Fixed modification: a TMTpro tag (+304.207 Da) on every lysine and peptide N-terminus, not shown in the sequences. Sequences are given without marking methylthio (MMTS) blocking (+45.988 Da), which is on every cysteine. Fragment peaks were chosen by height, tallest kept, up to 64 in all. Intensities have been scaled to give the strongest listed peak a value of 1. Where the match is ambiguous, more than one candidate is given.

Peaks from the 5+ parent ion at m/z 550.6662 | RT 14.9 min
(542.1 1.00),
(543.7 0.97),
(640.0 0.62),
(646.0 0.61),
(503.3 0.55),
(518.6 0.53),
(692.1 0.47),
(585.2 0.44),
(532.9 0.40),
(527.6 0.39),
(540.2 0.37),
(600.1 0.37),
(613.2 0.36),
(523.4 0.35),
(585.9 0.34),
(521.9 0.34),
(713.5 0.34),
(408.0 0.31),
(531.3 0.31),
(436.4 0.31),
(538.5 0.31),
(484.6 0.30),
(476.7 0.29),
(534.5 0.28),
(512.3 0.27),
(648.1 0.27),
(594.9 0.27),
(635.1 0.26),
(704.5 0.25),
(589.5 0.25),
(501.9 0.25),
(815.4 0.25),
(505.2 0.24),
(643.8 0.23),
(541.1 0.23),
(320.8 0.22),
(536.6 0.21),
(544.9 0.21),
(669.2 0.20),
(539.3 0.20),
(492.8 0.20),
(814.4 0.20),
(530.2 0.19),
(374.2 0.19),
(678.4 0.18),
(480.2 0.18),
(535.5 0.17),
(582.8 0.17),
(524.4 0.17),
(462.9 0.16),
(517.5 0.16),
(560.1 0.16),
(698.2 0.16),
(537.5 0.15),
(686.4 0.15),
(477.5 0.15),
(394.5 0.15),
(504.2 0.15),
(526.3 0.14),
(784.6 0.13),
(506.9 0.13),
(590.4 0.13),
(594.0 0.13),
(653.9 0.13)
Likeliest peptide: QSGTHHTESSSHGQAVSSHEQAR (0.99)
Modifications: only the fixed ones
Precursor error: +2.2 ppm
Share of listed intensity explained: 25%
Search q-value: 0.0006
Protein match: Filaggrin (FLG, P20930)
Position in protein: 1328-1350
Neutral mass: 2748.295 Da
Stretches of unproven order: Q1-T4, T7-E8, G13-A15, S17-H19, Q21-R23
Peaks accounted for: 374.2 (y3) | 503.3 (y4) | 814.4 (y7) | 585.2 (y11^2+) | 653.9 (y12^2+) | 436.4 (y12^3+) | 784.6 (y15^2+) | 523.4 (y15^3+) | 600.1 (y17^3+) | 678.4 (b4) | 815.4 (b5) | 613.2 (b15^3+) | 527.6 (b7^2+ or b12^3+) | 646.0 (y18^3+ or b16^3+) | 504.2 (y4 13C)

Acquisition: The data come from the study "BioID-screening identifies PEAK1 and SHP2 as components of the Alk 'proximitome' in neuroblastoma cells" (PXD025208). Derived from Homo sapiens. Proteins were cut into peptides with trypsin. MS instrument: Orbitrap Fusion Lumos | fragmentation: CID. Fragments were measured at unit resolution, so match them within 0.5 m/z.